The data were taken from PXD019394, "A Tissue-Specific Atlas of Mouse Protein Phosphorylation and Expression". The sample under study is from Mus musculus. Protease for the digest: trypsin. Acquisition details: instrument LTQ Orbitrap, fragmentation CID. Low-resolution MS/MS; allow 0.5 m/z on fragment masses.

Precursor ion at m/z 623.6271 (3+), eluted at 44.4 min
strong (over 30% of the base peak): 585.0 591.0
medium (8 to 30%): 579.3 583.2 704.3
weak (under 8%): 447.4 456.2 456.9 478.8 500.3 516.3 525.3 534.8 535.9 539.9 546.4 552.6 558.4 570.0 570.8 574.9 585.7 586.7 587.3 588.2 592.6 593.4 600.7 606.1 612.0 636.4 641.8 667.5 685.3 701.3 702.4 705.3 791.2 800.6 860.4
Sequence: RIPS[+79.9663]AVSS[+79.9663]PLNSPLDR, 0.85; alternatively RIPSAVS[+79.9663]S[+79.9663]PLNSPLDR, 0.10
Too few site-determining ions to place the modification firmly.
Mods: phosphorylation on S4 and phosphorylation on S8
Formula: C73H127N23O30P2
Mass error: +0.0 ppm
Explained intensity: 67%
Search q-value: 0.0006
Protein's organism: Mus musculus
Neutral mass: 1867.859 Da
Identified fragments, taking the likeliest candidate:
- y8^2+, 456.2
- y4, 500.3
- b10-H3PO4^2+, 535.9
- y9^2+, 539.9
- y10^2+, 583.2
- b10^2+, 585.0
- p-H3PO4^3+, 591.0
- b12-H3PO4^2+, 636.4
- b11^2+, 641.8
- y6, 701.3
- y6 isotope, 702.4
- b6, 704.3
- b6 isotope, 705.3
- b8-H3PO4, 860.4